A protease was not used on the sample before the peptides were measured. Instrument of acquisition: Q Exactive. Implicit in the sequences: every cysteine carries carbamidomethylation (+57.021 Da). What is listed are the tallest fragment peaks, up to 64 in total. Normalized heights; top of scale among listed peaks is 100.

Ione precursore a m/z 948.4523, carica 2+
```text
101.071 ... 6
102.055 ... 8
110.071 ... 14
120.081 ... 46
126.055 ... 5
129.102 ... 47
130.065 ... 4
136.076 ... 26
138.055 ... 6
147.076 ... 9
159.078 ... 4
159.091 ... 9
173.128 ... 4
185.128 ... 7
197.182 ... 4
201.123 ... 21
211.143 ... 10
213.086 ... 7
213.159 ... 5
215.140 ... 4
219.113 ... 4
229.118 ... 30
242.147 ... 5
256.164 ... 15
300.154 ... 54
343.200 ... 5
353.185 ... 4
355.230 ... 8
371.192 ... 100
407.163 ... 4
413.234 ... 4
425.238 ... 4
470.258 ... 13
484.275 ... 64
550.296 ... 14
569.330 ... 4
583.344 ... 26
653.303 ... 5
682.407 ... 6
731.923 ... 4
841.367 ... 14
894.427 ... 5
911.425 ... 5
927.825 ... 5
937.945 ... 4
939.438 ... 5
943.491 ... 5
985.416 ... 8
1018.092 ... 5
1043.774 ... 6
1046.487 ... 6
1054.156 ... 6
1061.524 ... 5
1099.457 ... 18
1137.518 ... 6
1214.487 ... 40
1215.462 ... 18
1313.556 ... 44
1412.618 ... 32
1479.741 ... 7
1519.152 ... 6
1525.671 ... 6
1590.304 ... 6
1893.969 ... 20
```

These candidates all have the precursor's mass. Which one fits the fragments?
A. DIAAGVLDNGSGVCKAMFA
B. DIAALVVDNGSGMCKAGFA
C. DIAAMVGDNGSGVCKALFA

Answer: B
Count of matched b and y ions: 3 for A, 13 for B and 3 for C.

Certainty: secure, 99%
Assignments: y6 (653.303); y8 (841.367); y10 (985.416); y11 (1099.457); y12 (1214.487); y13 (1313.556); y14 (1412.618); b2 (229.118); b3 (300.154); b4 (371.192); b5 (484.275); b6 (583.344); b7 (682.407); y2-H2O (219.113); b4-H2O (353.185); a2 (201.123); precursor-H2O++ (939.438); IA internal (185.128); LV internal (213.159); IAA internal (256.164); AALV internal (355.230); F immonium (120.081)